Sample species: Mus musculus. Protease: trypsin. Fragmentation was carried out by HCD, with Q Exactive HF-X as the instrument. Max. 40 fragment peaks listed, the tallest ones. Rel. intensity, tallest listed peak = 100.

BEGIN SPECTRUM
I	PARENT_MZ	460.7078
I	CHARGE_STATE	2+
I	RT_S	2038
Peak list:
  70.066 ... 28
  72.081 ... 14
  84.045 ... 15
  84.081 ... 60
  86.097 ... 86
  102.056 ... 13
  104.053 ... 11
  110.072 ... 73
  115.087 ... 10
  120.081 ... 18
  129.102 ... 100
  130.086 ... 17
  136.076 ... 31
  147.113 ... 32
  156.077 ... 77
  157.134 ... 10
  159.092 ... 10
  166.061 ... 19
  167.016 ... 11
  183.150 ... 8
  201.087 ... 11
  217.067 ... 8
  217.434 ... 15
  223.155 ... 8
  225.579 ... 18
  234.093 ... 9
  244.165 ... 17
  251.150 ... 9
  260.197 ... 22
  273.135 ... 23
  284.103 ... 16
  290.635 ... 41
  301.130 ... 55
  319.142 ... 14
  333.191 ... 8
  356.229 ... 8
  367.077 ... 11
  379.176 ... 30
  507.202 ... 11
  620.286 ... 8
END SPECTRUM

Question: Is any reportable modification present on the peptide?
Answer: No, none.

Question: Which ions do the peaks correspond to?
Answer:
- 86.097: Imm-L/I
- 104.053: Imm-M
- 110.072: Imm-H
- 136.076: Imm-Y
- 156.077: y1
- 223.155: int(HL-CO)
- 251.150: int(HL)
- 273.135: a2
- 301.130: b2
- 319.142: y2
- 379.176: y6(2+)
- 507.202: y4
- 620.286: y5

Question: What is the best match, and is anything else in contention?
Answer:
1. YHLGMYH: very high, 98%

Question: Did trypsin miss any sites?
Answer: None present.

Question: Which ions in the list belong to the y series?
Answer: y1, y2, y4, y5 and y6.

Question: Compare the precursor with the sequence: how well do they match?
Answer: From the calculated m/z, 460.7078, an error of 0.0 ppm follows.

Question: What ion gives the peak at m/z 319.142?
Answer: The ion at m/z 319.142 is y2, corresponding to the last 2 residues (YH), charge 1+.